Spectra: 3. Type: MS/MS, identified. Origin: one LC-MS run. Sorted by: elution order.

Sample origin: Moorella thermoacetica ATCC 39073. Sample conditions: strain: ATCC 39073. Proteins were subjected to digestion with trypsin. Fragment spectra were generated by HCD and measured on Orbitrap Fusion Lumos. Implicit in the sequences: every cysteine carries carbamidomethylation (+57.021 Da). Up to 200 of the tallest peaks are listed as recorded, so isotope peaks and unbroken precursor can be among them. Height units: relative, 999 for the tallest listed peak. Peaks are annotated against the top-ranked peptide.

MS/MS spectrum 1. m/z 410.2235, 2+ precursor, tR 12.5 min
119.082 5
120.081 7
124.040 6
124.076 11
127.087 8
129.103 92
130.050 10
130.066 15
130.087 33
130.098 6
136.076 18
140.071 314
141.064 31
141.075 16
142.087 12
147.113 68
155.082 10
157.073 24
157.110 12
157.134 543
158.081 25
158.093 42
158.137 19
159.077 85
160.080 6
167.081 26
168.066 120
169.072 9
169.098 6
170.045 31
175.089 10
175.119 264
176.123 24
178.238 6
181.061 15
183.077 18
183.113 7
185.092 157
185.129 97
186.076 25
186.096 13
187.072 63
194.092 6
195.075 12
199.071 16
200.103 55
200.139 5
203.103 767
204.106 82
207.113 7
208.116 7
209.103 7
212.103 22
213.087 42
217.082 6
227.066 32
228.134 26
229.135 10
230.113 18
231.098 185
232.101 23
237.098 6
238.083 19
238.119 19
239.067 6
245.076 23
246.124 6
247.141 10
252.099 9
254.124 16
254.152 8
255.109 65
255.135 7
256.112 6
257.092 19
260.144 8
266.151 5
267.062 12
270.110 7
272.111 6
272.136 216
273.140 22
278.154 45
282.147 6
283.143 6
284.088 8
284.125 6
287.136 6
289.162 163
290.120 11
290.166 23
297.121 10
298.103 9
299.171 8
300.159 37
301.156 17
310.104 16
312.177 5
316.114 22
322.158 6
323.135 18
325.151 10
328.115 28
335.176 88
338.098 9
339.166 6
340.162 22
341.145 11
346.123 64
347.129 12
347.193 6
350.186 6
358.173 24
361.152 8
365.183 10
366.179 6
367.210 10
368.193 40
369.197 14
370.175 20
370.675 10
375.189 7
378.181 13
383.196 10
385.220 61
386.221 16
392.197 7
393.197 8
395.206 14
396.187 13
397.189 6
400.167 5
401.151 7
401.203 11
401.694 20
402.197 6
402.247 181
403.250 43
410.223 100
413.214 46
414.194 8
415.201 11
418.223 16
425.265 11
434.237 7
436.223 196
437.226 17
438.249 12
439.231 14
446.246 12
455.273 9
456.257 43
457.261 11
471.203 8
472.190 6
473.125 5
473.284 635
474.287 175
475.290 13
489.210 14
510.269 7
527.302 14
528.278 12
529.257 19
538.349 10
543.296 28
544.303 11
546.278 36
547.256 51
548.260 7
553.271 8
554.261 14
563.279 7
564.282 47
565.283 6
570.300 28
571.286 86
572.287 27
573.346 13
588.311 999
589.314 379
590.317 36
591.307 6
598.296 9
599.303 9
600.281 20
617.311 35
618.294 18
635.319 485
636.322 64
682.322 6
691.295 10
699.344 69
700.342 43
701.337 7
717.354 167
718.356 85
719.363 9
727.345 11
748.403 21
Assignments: 129.103 = y(1)-H2O, 130.087 = y(1)-NH3, 147.113 = y(1), 157.134 = a(2), 158.137 = a(2) isotope, 185.129 = b(2), 260.144 = y(2)-H2O, 278.154 = y(2), 287.136 = internal-QTG, 290.120 = internal-TGM, 335.176 = y(3), 358.173 = internal-AQTG, 410.223 = precursor++, 436.223 = y(4), 437.226 = y(4) isotope, 547.256 = y(5)-NH3, 548.260 = y(5)-NH3 isotope, 564.282 = y(5), 565.283 = y(5) isotope, 617.311 = y(6)-H2O, 618.294 = y(6)-NH3, 635.319 = y(6), 636.322 = y(6) isotope, 748.403 = y(7)
Interpretation: AIAQTGMK
Assignment confidence: firm, 99%
Molecular formula: C34H62N10O11S | Bond coverage: 7 of 7 | Precursor neutral mass: 818.432 Da
Likely also present: TEDALNR, charge 2, m/z 409.70; its peaks: 175.119 = y(1), 231.098 = b(2), 289.162 = y(2), 346.123 = b(3), 402.247 = y(3), 473.284 = y(4), 588.311 = y(5), 717.354 = y(6)

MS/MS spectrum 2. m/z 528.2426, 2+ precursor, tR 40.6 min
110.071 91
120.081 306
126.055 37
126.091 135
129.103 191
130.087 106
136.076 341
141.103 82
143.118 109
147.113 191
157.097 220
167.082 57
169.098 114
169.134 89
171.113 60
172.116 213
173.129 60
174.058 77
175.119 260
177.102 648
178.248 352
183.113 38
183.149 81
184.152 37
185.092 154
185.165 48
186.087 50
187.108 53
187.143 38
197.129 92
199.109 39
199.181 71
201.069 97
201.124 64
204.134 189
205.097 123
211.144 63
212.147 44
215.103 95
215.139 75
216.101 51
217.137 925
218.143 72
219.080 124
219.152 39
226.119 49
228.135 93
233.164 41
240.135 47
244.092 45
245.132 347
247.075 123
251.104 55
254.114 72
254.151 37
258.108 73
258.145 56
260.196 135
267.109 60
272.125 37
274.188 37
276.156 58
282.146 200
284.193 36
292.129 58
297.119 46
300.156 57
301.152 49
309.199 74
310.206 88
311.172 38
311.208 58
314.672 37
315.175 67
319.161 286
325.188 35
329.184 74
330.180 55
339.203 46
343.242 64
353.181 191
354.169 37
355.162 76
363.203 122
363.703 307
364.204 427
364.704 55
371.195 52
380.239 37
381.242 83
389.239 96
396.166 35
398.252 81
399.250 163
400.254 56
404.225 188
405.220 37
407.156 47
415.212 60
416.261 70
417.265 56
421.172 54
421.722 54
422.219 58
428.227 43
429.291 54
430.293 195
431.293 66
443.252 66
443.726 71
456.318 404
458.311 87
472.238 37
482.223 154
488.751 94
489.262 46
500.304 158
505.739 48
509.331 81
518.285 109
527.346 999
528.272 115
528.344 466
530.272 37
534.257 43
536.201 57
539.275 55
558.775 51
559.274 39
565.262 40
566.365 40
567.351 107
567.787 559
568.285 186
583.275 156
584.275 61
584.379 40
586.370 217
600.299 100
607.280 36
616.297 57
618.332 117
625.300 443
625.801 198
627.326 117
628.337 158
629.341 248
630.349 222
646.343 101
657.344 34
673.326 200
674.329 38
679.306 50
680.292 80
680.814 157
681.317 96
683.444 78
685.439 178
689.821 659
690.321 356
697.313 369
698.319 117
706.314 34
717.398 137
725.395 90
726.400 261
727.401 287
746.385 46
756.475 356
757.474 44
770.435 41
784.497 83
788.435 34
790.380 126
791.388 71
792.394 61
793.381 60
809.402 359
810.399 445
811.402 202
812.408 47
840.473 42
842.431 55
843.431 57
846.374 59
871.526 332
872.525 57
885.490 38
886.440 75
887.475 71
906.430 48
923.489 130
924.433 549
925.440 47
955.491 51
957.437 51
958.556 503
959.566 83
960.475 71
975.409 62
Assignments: 129.103 = y(1)-H2O, 130.087 = y(1)-NH3, 136.076 = imm Y, 147.113 = y(1), 219.080 = a(2), 247.075 = b(2), 258.145 = y(2)-H2O, 276.156 = y(2), 314.672 = y(5)-H2O++, 389.239 = y(3), 518.285 = y(4), 628.337 = y(5)-H2O, 646.343 = y(5), 809.402 = y(6), 906.430 = y(7)-H2O, 924.433 = y(7), 925.440 = y(7) isotope
Interpretation: MDYQELEK
Assignment confidence: good, 90%
Molecular formula: C45H70N10O17S | Bond coverage: 7 of 7 | Precursor neutral mass: 1054.471 Da

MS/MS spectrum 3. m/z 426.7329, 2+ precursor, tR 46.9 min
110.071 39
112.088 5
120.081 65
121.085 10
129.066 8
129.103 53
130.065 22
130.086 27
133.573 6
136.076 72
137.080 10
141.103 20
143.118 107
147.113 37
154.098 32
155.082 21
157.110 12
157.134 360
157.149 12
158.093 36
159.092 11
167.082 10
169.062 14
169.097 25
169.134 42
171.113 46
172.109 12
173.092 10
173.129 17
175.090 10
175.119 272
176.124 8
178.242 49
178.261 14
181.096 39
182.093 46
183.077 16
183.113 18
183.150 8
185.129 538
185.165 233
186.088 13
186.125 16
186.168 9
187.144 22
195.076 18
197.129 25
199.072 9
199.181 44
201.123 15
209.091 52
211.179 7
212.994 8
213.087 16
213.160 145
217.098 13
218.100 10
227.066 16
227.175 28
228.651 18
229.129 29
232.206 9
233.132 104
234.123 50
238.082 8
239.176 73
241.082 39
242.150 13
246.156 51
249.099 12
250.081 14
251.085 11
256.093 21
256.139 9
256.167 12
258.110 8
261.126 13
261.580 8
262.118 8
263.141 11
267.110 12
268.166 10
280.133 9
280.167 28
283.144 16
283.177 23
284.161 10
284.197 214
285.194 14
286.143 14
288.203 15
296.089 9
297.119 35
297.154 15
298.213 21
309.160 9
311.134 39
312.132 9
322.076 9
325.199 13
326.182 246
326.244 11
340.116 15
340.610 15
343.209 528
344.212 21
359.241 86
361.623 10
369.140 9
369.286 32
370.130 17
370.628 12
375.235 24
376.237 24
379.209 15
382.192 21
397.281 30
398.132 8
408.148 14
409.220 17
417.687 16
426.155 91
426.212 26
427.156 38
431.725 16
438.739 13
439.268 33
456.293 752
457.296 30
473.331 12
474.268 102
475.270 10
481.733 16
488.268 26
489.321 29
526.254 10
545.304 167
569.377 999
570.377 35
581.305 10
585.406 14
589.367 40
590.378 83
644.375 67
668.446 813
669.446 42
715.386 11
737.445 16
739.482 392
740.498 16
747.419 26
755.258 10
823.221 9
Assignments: 112.088 = imm R-NH3, 158.093 = y(1)-NH3, 175.119 = y(1), 176.124 = y(1) isotope, 181.096 = a(2), 209.091 = b(2), 229.129 = y(2)-NH3, 246.156 = y(2), 280.167 = a(3), 359.241 = y(3), 474.268 = y(4), 475.270 = y(4) isotope, 545.304 = y(5), 644.375 = y(6)
Interpretation: [Gln->pyro-Glu]-QPVADIAR
Assignment confidence: good, 90%
Molecular formula: C37H61N11O12 | Bond coverage: 6 of 7 | Precursor neutral mass: 851.451 Da